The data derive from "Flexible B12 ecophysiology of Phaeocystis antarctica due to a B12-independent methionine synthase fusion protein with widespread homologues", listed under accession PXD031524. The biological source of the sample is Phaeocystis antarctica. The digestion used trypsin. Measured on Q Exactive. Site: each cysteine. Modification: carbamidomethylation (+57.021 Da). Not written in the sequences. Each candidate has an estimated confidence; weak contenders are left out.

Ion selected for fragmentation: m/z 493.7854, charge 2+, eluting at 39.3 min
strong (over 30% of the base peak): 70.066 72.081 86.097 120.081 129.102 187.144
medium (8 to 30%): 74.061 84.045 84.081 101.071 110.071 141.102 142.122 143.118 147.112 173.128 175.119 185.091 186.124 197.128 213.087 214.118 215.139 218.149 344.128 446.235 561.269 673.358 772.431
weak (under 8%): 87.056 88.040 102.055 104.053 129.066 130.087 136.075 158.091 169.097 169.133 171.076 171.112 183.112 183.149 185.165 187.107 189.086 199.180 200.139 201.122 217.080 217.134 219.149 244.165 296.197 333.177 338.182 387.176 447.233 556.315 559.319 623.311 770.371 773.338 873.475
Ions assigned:
175.119,y1 +R
446.235,y4 +PSS
559.319,y5 +L
673.358,y6 +N
772.431,y7 +V
873.475,y8 +T
215.139,b2 +IT
158.091,y1-NH3
197.128,b2-H2O
296.197,b3-H2O
187.144,a2
173.128,internal-TV-CO
183.112,internal-TV-H2O
185.091,internal-PS
186.124,internal-VN-CO
201.122,internal-TV
214.118,internal-VN
70.066,immonium P
72.081,immonium V
74.061,immonium T
86.097,immonium L/I
87.056,immonium N
Proposed sequence: ITVNLPSSR [high, 99%]
Mods: none
Precursor error: +0.6 ppm
Cleavages seen: 6 of 8
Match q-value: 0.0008
Protein match: Uncharacterized protein (PANT1444_LOCUS20475, A0A7S0I4J6)
Measured neutral mass: 985.556 Da
Order taken from the database: P6-S8